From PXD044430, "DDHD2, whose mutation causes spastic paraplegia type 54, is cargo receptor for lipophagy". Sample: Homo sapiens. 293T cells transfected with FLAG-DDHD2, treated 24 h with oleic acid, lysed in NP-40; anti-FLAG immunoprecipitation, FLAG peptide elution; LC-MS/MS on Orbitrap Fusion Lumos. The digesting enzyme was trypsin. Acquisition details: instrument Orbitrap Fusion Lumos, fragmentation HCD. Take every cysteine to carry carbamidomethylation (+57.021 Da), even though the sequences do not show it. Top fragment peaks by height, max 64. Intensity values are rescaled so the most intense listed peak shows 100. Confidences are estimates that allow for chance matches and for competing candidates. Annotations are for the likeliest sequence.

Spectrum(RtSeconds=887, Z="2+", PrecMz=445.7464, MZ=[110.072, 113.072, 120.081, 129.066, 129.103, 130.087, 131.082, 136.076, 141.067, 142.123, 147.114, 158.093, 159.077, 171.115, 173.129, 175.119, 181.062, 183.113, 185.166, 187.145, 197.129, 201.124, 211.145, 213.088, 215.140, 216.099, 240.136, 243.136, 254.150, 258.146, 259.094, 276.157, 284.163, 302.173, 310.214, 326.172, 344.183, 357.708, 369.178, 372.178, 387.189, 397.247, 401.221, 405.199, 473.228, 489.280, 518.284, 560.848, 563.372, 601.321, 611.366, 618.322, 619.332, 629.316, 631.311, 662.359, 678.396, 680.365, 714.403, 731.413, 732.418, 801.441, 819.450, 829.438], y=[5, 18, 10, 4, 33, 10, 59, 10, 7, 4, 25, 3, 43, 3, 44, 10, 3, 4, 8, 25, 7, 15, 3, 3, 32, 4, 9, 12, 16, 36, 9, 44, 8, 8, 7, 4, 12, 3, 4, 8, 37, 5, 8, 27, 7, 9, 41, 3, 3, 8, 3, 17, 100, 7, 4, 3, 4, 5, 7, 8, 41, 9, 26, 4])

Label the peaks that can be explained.
mz,ion
147.114,y1
276.157,y2
405.199,y3
518.284,y4
619.332,y5
732.418,y6
819.450,y7
159.077,b2
129.103,y1-H2O
130.087,y1-NH3
258.146,y2-H2O
387.189,y3-H2O
601.321,y5-H2O
714.403,y6-H2O
357.708,y6-H2O(2+)
801.441,y7-H2O
401.221,y7-H2O(2+)
141.067,b2-H2O
254.150,b3-H2O
131.082,a2
173.129,SL-CO internal
183.113,SL-H2O internal
187.145,LT-CO internal
197.129,LT-H2O internal
201.124,SL internal
215.140,LT internal
243.136,LE internal
259.094,EE internal
284.163,SLT-H2O internal
302.173,SLT internal
326.172,TLE-H2O internal
344.183,TLE internal
372.178,LEE internal
473.228,TLEE internal

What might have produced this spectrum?
1) ASLTLEEK (secure)

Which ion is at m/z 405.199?
You are looking at y3 at m/z 405.199, which corresponds to the last 3 residues (EEK), charge 1+.